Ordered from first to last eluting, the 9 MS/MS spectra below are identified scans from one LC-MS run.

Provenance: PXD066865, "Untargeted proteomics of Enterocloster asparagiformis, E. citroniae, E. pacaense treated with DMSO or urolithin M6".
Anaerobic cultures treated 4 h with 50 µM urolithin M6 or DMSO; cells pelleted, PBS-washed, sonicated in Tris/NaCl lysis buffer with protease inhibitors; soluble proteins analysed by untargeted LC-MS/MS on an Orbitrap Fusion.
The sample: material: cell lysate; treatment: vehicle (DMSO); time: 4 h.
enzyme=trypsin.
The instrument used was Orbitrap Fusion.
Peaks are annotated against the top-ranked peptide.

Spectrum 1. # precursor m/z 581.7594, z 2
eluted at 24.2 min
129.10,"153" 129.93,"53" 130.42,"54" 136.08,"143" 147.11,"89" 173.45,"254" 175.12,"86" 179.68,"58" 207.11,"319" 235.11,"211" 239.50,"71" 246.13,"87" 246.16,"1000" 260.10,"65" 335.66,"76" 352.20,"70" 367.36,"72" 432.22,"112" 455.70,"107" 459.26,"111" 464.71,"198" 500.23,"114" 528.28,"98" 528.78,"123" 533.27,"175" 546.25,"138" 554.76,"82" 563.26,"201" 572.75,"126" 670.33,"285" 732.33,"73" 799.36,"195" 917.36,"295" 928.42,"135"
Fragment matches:
m/z 175.12: y1 +R
m/z 246.16: y2 +A
m/z 432.22: y4 +AD
m/z 533.27: y5 +T
m/z 670.33: y6 +H
m/z 335.66: y6 2+
m/z 799.36: y7 +E
m/z 928.42: y8 +E
m/z 464.71: y8 2+
m/z 235.11: b2 +AY
m/z 917.36: b8
m/z 455.70: y8-H2O 2+
m/z 207.11: a2
m/z 572.75: prec-H2O 2+
m/z 136.08: imm. Y
ID: AYEEHTADAR [near certain]
Elemental formula: C48H71N15O19 | Precursor mass error: -0.7 ppm | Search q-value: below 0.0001 | Order taken from the database: A1-Y2, A7-D8

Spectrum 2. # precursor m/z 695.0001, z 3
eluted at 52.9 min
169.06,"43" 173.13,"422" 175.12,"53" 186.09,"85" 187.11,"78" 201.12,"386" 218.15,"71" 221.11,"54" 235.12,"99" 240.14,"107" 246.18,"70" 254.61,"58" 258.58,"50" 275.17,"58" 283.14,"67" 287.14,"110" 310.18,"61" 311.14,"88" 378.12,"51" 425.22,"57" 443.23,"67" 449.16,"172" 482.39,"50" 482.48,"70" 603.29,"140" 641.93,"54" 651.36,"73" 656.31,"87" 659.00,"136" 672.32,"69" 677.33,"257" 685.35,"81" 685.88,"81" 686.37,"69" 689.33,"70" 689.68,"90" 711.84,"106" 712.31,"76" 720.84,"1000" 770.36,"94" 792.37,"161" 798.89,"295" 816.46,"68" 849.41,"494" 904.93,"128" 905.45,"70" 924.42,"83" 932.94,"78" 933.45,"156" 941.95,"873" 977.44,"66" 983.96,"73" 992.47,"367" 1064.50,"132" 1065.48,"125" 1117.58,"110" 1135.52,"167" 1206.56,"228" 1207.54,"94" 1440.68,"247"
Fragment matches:
m/z 246.18: y2 +VK
m/z 677.33: y6
m/z 792.37: y7 +D
m/z 977.44: y9 +NA
m/z 1064.50: y10 +S
m/z 1135.52: y11 +A
m/z 1206.56: y12 +A
m/z 672.32: y13 2+ +H
m/z 1440.68: y14 +P
m/z 720.84: y14 2+
m/z 770.36: y15 2+ +V
m/z 798.89: y16 2+ +G
m/z 849.41: y17 2+ +T
m/z 941.95: y19 2+ +GQ
m/z 992.47: y20 2+ +T
m/z 201.12: b2 +VT
m/z 711.84: y14-H2O 2+
m/z 712.31: y14-NH3 2+
m/z 904.93: y18-NH3 2+
m/z 932.94: y19-H2O 2+
m/z 933.45: y19-NH3 2+
m/z 983.96: y20-NH3 2+
m/z 240.14: b3-H2O
m/z 173.13: a2
m/z 689.33: prec-NH3 3+
m/z 235.12: PH internal
m/z 287.14: TGQ internal
ID: VTGQTGVPHAASNADC[+58.0055]AAQVK [very likely]

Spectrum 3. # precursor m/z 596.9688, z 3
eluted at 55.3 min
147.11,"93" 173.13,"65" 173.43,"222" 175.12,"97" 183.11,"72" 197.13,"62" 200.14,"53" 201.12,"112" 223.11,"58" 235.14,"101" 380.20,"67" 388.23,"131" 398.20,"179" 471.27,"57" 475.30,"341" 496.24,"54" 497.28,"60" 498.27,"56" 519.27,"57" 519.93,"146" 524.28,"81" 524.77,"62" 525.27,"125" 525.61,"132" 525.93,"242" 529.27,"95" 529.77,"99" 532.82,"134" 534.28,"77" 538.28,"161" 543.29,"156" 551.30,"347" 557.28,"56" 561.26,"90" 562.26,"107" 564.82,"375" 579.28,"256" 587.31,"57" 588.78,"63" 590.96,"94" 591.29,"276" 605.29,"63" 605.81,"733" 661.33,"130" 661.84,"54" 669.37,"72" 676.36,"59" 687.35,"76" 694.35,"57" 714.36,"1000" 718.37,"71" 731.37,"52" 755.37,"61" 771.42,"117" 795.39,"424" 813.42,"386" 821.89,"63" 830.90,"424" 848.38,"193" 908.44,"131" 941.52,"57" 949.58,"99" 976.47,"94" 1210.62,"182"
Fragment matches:
m/z 175.12: y1 +R
m/z 388.23: y3 +VN
m/z 551.30: y4 +Y
m/z 714.36: y5 +Y
m/z 813.42: y6 +V
m/z 941.52: y7 +K
m/z 471.27: y7 2+
m/z 1210.62: y10 +PGD
m/z 605.81: y10 2+
m/z 795.39: y13 2+ +SYE
m/z 830.90: y14 2+ +A
m/z 200.14: b2 +KA
m/z 579.28: b5 +SYE
m/z 848.38: b8 +PGD
m/z 976.47: b9 +K
m/z 538.28: b10 2+ +V
m/z 661.33: y11-H2O 2+
m/z 821.89: y14-H2O 2+
m/z 183.11: b2-NH3
m/z 561.26: b5-H2O
m/z 529.27: b10-H2O 2+
m/z 529.77: b10-NH3 2+
m/z 590.96: prec-H2O 3+
m/z 591.29: prec-NH3 3+
m/z 398.20: PGDK internal
m/z 525.27: VYYV internal
ID: KASYEPGDKVYYVNR [very likely]
Elemental formula: C81H121N21O25 | Precursor mass error: +0.2 ppm | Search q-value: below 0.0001 | Order taken from the database: S3-E5, P6-D8, V13-N14

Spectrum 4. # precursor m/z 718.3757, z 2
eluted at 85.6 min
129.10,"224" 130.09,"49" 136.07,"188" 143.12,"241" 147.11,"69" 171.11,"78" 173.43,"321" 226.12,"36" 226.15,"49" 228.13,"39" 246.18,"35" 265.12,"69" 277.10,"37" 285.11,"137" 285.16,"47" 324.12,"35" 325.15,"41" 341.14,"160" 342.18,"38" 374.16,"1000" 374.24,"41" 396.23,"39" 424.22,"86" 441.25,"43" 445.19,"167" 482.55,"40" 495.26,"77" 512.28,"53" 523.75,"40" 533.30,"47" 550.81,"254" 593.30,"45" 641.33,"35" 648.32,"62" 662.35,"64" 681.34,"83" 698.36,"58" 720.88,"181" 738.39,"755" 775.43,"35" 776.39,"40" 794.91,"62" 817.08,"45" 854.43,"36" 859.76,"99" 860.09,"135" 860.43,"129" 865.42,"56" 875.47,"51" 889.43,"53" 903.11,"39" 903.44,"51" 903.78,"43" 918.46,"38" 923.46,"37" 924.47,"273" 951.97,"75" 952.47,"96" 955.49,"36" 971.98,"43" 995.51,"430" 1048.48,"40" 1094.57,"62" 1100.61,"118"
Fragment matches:
m/z 641.33: y6
m/z 738.39: y7 +P
m/z 924.47: y8 +W
m/z 995.51: y9 +A
m/z 1094.57: y10 +V
m/z 228.13: b3 +GVA
m/z 342.18: b4 +N
m/z 441.25: b5 +V
m/z 512.28: b6 +A
m/z 698.36: b7 +W
m/z 325.15: b4-NH3
m/z 424.22: b5-NH3
m/z 495.26: b6-NH3
m/z 681.34: b7-NH3
m/z 129.10: a2
m/z 285.16: VAN internal
ID: GVANVAWPGNPTPR [very likely]
Elemental formula: C64H98N20O18 | Precursor mass error: +0.0 ppm | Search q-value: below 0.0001 | Order taken from the database: G1-A3, G9-R14

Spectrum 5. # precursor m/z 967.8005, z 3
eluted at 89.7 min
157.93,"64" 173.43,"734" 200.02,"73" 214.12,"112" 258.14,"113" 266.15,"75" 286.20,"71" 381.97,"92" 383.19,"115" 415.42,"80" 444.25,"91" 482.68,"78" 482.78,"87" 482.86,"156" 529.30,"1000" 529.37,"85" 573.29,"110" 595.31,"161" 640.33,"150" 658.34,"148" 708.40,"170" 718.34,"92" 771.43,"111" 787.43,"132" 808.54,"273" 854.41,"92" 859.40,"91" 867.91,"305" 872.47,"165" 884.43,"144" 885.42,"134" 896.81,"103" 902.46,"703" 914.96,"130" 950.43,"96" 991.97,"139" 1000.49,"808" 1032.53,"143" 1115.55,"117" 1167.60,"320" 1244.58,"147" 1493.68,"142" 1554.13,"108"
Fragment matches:
m/z 529.30: y5
m/z 658.34: y6 +E
m/z 771.43: y7 +L
m/z 872.47: y8 +T
m/z 1115.55: y10 +DQ
m/z 1244.58: y11 +E
m/z 867.91: y15 2+
m/z 1000.49: y18 2+ +PPA
m/z 444.25: b4
m/z 573.29: b5 +E
m/z 787.43: b7 +TL
m/z 902.46: b8 +D
m/z 1167.60: b11 +PPA
m/z 258.14: y2-H2O
m/z 640.33: y6-H2O
m/z 859.40: y15-NH3 2+
m/z 991.97: y18-NH3 2+
m/z 884.43: b8-H2O
m/z 885.42: b8-NH3
m/z 266.15: PPA internal
m/z 383.19: EPGV internal
ID: SEKVETLDPPAPTYEEDQTLEPGVEK [very likely]
Elemental formula: C126H197N29O49 | Precursor mass error: -0.6 ppm | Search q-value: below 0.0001 | Order taken from the database: S1-V4, T6-L7, P9-A11, P12-E15, D17-Q18, P22-K26

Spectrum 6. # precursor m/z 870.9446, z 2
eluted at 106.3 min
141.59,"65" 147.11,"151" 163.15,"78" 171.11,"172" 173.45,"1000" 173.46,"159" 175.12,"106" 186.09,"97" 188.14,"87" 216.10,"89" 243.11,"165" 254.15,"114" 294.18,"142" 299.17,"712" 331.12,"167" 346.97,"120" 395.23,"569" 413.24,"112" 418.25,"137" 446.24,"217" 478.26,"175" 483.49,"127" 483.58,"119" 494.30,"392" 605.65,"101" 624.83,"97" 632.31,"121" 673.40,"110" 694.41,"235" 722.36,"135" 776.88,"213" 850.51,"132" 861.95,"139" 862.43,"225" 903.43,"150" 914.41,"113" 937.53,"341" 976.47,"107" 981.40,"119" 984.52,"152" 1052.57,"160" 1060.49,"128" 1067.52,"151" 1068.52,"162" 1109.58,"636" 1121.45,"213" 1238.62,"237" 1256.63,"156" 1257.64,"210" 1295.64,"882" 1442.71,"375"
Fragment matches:
m/z 147.11: y1 +K
m/z 294.18: y2 +F
m/z 395.23: y3 +T
m/z 494.30: y4 +V
m/z 694.41: y6 +TV
m/z 850.51: y8 +GV
m/z 937.53: y9 +S
m/z 1052.57: y10 +D
m/z 1109.58: y11 +G
m/z 1238.62: y12 +E
m/z 1295.64: y13 +G
m/z 1442.71: y14 +F
m/z 171.11: b2 +LG
m/z 299.17: b3 +Q
m/z 446.24: b4 +F
m/z 632.31: b6 +GE
m/z 776.88: y15-H2O 2+
m/z 861.95: prec-H2O 2+
m/z 862.43: prec-NH3 2+
m/z 186.09: GQ internal
ID: LGQFGEGDSGVTVVTFK [near certain]
Elemental formula: C78H121N19O26 | Precursor mass error: +0.9 ppm | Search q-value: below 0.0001 | Order taken from the database: L1-G2, G10-V11, T12-V13

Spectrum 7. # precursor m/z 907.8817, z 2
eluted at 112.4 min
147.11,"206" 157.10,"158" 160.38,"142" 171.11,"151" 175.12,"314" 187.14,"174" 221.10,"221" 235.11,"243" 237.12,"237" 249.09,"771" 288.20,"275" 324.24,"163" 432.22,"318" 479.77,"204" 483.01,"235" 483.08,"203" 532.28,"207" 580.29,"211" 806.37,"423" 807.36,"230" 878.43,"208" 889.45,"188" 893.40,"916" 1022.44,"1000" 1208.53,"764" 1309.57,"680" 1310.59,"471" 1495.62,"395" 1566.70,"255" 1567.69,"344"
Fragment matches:
m/z 175.12: y1 +R
m/z 288.20: y2 +I
m/z 532.28: y4 +DE
m/z 806.37: y6 +C[+58.0055]L
m/z 893.40: y7 +S
m/z 1022.44: y8 +E
m/z 1208.53: y9 +W
m/z 1309.57: y10 +T
m/z 1495.62: y12 +GE
m/z 1566.70: y13 +A
m/z 249.09: b2 +M[+15.9949]T
m/z 221.10: a2
m/z 1567.69: y13 M+1
ID: M[+15.9949]TAGETWESC[+58.0055]LDEIR [very likely]

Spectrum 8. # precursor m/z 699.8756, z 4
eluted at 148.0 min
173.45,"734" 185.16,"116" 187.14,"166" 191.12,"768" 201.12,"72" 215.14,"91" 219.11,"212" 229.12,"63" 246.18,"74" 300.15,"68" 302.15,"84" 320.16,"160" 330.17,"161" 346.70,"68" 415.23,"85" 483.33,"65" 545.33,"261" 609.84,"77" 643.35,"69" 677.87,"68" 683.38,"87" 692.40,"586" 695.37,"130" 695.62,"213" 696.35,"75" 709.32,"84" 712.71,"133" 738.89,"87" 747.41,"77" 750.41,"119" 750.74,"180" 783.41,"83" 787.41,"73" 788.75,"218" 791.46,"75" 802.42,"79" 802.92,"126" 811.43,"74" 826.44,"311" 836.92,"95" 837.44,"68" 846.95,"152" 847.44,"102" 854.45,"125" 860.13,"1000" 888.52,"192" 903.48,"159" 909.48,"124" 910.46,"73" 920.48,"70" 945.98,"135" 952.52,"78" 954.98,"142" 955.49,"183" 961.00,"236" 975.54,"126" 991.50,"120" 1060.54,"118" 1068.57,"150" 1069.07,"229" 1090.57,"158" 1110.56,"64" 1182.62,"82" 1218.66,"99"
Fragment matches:
m/z 246.18: y2 +VK
m/z 545.33: y5 +GEL
m/z 692.40: y6 +F
m/z 346.70: y6 2+
m/z 791.46: y7 +V
m/z 888.52: y8 +P
m/z 975.54: y9 +S
m/z 1090.57: y10 +D
m/z 1218.66: y11 +K
m/z 609.84: y11 2+
m/z 683.38: y12 2+ +F
m/z 747.41: y13 2+ +Q
m/z 811.43: y14 2+ +Q
m/z 846.95: y15 2+ +A
m/z 903.48: y16 2+ +L
m/z 961.00: y17 2+ +D
m/z 1068.57: y19 2+ +SK
m/z 712.71: y19 3+
m/z 750.41: y20 3+ +L
m/z 1182.62: y21 2+ +D
m/z 788.75: y21 3+
m/z 826.44: y22 3+ +L
m/z 860.13: y23 3+ +T
m/z 219.11: b2 +AF
m/z 320.16: b3 +T
m/z 991.50: b9
m/z 954.98: b17 2+
m/z 738.89: y13-NH3 2+
m/z 802.42: y14-H2O 2+
m/z 802.92: y14-NH3 2+
m/z 302.15: b3-H2O
m/z 415.23: b4-H2O
m/z 643.35: b6-H2O
m/z 945.98: b17-H2O 2+
m/z 191.12: a2
m/z 695.37: prec-H2O 4+
m/z 695.62: prec-NH3 4+
m/z 187.14: TL-CO internal
m/z 201.12: LS internal
m/z 215.14: TL internal
m/z 229.12: LD internal
m/z 300.15: DLA internal
m/z 330.17: TLD internal
m/z 750.74: y20 3+ M+1
m/z 955.49: b17 2+ M+1
m/z 1069.07: y19 2+ M+1
ID: AFTLDLSKDLAQQFKDSPVFGELVK [near certain]
Elemental formula: C129H202N30O39 | Precursor mass error: -0.4 ppm | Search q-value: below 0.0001 | Order taken from the database: A1-F2, S7-K8, G21-L23, V24-K25

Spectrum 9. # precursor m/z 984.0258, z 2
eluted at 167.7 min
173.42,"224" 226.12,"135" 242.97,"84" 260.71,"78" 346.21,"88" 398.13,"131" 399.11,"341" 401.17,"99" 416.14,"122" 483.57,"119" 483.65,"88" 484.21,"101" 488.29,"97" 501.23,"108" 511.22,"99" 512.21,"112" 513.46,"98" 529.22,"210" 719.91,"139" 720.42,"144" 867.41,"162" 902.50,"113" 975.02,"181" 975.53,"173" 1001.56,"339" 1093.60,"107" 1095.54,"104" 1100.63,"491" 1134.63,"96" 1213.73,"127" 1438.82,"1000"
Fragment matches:
m/z 346.21: y4
m/z 488.29: y6 +AA
m/z 902.50: y10
m/z 1001.56: y11 +V
m/z 1100.63: y12 +V
m/z 1213.73: y13 +I
m/z 1438.82: y15 +PQ
m/z 719.91: y15 2+
m/z 416.14: b4
m/z 529.22: b5 +L
m/z 867.41: b8 +PQI
m/z 398.13: b4-H2O
m/z 399.11: b4-NH3
m/z 511.22: b5-H2O
m/z 512.21: b5-NH3
m/z 501.23: a5
m/z 975.02: prec-H2O 2+
m/z 226.12: PQ internal
m/z 720.42: y15 2+ M+1
ID: QGDDLPQIVVDSVLAAAAGK [very likely]
Elemental formula: C85H143N23O30 | Precursor mass error: -0.0 ppm | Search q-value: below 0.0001 | Order taken from the database: Q1-D4, P6-Q7, D11-L14, A17-K20